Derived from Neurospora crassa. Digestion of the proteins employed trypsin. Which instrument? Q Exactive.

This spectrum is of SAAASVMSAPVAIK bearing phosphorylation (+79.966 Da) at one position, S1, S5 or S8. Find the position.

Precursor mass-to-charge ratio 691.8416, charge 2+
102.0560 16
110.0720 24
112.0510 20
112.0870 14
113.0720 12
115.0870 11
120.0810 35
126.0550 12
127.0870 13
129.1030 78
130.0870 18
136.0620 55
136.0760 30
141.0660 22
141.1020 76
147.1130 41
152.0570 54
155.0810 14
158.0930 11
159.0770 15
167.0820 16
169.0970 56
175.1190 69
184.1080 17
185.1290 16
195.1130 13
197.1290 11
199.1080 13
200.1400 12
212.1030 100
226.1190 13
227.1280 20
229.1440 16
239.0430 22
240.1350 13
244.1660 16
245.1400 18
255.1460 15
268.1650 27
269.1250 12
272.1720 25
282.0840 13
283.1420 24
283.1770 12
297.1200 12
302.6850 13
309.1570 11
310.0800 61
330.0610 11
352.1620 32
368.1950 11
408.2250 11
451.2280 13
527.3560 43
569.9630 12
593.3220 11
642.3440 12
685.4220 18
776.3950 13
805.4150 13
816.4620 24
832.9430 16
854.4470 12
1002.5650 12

The modification is located at S1, i.e. S(ph)AAASVMSAPVAIK. Modification at S1 explains b2 at 239.0430, b3 at 310.0800 and y10 at 1002.5650; modification at S5 does not. b2 at 239.0430, b3 at 310.0800 and y8 at 816.4620 can be explained by S1 but not by S8.

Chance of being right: 99%
Matched peaks: {"147.1130": "y1", "527.3560": "y5", "685.4220": "y7", "816.4620": "y8", "1002.5650": "y10", "239.0430": "b2", "310.0800": "b3", "129.1030": "y1-H2O", "130.0870": "y1-NH3", "141.0660": "b2-H3PO4", "212.1030": "b3-H3PO4", "283.1420": "b4-H3PO4", "282.0840": "a3", "268.1650": "internal APV"}